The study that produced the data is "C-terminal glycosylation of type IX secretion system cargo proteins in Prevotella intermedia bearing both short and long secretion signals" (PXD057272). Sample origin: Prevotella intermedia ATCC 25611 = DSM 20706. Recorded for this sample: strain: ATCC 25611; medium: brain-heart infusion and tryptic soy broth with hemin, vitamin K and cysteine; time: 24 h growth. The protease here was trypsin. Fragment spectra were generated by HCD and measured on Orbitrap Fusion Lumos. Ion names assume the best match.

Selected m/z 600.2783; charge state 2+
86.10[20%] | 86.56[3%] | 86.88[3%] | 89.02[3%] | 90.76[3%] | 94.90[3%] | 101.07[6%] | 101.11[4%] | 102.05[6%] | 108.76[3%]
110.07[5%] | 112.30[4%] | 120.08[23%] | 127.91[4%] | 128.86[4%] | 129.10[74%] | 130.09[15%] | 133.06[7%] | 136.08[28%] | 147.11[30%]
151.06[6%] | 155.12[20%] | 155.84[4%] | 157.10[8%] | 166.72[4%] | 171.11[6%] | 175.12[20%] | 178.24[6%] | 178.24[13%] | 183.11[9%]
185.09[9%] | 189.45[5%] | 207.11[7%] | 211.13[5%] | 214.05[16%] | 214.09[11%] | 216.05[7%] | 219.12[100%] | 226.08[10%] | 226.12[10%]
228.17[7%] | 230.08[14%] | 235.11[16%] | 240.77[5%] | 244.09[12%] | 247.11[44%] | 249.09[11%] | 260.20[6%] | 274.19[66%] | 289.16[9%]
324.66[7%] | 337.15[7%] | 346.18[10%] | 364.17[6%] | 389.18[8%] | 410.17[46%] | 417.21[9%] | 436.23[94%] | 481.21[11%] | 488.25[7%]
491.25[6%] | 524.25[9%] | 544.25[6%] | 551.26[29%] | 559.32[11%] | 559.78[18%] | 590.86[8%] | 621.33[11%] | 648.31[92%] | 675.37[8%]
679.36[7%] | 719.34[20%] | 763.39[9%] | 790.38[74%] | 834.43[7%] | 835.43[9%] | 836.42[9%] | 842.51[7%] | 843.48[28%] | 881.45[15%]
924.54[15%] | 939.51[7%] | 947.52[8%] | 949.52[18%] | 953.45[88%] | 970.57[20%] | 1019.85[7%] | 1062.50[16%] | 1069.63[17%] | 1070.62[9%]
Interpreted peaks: 175.12 is y1, 289.16 is y3, 436.23 is y4, 551.26 is y5, 648.31 is y6, 324.66 is y6++, 719.34 is y7, 790.38 is y8, 953.45 is y9, 247.11 is b2, 410.17 is b3, 481.21 is b4, 183.11 is b2-CH4SO, 346.18 is b3-CH4SO, 417.21 is b4-CH4SO, 488.25 is b5-CH4SO, 219.12 is a2, 207.11 is internal YA-CO, 235.11 is internal YA, 120.08 is imm(F), 136.08 is imm(Y)
Matches:
1) M(+15.99)VYAAPDFGGR	very strong, 99%
Elemental formula: C53H78N14O16S; Matched intensity: 49%; Backbone bonds with an ion: 8 of 10
Probably mixed in: KVQNLIIDVR/2 at m/z 599.37, with 228.17 is b2, 274.19 is y2, 842.51 is y7, 924.54 is b8, 970.57 is y8, 1069.63 is y9